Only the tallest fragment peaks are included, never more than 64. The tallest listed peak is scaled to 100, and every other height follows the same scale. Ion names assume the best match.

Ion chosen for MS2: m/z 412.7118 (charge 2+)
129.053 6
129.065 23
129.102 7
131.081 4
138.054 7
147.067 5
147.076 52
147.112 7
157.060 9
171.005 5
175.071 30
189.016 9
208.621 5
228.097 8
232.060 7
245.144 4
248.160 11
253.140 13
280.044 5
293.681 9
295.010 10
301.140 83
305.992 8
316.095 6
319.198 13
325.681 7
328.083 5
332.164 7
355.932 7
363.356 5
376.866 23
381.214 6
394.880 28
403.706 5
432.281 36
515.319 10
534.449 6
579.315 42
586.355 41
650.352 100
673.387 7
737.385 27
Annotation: 147.112 = y1; 248.160 = y2; 319.198 = y3; 432.281 = y4; 579.315 = y5; 650.352 = y6; 325.681 = y6²⁺; 737.385 = y7; 175.071 = b2; 129.102 = y1-H2O; 515.319 = y5-CH4SO; 586.355 = y6-CH4SO; 293.681 = y6-CH4SO²⁺; 673.387 = y7-CH4SO; 157.060 = b2-H2O; 228.097 = b3-H2O; 147.076 = a2; 403.706 = precursor-H2O²⁺; 332.164 = internal-AM[Oxidation]L
Interpretation: SSAM[Oxidation]LATK (very high)
Modifications: oxidation on M4
Monoisotopic mass: 823.4110 Da
Precursor mass error: -2.3 ppm
Explained intensity: 61%
Bond coverage: 7 of 7
Protein: CaM kinase-like vesicle-associated protein (CAMKV, Q8NCB2)
Precursor neutral mass: 823.409 Da
Order taken from the database: none

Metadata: The sample under study is from Homo sapiens. Method used for fragmentation: HCD.